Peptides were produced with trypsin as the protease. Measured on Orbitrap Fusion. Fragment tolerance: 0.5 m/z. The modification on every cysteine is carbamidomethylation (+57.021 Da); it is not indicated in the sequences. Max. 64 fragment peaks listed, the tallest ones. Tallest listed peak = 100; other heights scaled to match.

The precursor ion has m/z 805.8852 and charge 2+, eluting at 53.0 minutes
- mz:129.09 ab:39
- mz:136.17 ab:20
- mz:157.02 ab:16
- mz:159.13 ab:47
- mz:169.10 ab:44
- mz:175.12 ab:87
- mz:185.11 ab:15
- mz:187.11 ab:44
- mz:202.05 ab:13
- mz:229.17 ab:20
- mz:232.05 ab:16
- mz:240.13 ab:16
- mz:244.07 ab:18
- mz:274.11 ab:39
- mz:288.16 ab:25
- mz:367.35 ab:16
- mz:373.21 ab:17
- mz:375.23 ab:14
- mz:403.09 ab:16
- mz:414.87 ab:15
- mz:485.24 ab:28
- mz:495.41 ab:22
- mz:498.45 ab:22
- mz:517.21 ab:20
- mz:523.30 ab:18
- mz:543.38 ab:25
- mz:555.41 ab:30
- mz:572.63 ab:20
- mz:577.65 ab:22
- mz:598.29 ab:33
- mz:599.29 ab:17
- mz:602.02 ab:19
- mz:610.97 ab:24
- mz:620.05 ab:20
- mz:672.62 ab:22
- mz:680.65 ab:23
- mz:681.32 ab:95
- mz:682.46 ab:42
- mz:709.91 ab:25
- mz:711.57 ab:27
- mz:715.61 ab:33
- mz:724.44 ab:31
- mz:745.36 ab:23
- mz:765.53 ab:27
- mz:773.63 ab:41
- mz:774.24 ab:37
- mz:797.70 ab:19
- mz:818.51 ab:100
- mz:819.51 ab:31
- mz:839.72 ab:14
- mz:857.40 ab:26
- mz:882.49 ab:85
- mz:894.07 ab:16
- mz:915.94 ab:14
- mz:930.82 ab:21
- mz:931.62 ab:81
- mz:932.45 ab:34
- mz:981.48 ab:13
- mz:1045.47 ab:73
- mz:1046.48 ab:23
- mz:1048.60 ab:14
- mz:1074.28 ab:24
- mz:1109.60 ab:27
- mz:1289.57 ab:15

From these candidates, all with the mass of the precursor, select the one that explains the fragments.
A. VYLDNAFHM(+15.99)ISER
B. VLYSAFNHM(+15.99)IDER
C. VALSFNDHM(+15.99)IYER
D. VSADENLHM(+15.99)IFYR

Candidate D, VSADENLHM(+15.99)IFYR. Counting the matched b and y ions gives 2 for A, 4 for B, 2 for C and 11 for D.

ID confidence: 99%
Fragment ions: immonium Y 136.17, y(1)-18 157.02, a(2) 159.13, b(2)-18 169.10, y(1) 175.12, b(2) 187.11, b(3)-18 240.13, b(4) 373.21, y(3) 485.24, y(8)^2+ 555.41, y(4) 598.29, y(9)-18^2+ 610.97, y(9)^2+ 620.05, y(5) 745.36, y(6) 882.49, y(8) 1109.60